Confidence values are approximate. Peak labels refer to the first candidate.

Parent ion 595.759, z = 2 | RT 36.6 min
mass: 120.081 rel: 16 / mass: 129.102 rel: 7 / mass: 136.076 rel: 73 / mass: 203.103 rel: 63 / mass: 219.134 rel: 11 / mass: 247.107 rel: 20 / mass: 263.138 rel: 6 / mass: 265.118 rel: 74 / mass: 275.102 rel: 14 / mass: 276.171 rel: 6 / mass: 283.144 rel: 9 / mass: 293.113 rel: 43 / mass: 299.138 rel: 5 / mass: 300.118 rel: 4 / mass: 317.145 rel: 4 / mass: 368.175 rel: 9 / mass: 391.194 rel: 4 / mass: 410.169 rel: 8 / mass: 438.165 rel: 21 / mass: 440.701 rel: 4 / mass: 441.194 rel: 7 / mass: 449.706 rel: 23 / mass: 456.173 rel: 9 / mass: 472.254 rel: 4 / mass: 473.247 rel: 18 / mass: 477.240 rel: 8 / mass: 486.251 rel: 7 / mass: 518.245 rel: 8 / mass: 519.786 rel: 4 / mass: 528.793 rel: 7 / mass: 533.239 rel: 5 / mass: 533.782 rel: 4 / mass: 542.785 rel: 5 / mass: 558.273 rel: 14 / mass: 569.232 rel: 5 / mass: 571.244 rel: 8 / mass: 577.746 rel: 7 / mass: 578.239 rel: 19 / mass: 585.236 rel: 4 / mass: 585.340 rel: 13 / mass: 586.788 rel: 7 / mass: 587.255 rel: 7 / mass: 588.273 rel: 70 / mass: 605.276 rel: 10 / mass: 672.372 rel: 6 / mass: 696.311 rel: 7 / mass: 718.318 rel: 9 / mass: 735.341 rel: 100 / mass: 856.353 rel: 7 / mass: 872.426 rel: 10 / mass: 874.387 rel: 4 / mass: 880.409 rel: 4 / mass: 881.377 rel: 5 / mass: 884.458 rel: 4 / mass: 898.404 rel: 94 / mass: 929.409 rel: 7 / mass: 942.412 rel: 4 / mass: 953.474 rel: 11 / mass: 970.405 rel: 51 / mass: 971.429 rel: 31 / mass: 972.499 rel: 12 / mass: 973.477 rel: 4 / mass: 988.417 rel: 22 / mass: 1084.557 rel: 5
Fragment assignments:
m/z 203.10: y2
m/z 317.15: y3
m/z 473.25: y4
m/z 588.27: y5
m/z 735.34: y6
m/z 368.18: y6^2
m/z 898.40: y7
m/z 449.71: y7^2
m/z 293.11: b2
m/z 456.17: b3
m/z 988.42: b7
m/z 299.14: y3-H2O
m/z 300.12: y3-NH3
m/z 571.24: y5-NH3
m/z 718.32: y6-NH3
m/z 881.38: y7-NH3
m/z 440.70: y7-H2O^2
m/z 441.19: y7-NH3^2
m/z 275.10: b2-H2O
m/z 438.17: b3-H2O
m/z 585.24: b4-H2O
m/z 970.41: b7-H2O
m/z 265.12: a2
m/z 120.08: Imm-F
m/z 136.08: Imm-Y
Ranked matches:
  EYYFDRNPS [0.99]
Modified residues: none; Formula: C54H71N13O18; Explained intensity: 70%; Cleavages seen: 6 of 8; Order not fixed by the main ion series: E1-Y2, P8-S9

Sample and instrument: Conditions of this sample: run type: standard. Ion dissociation was performed by HCD. Source: synthetic peptides.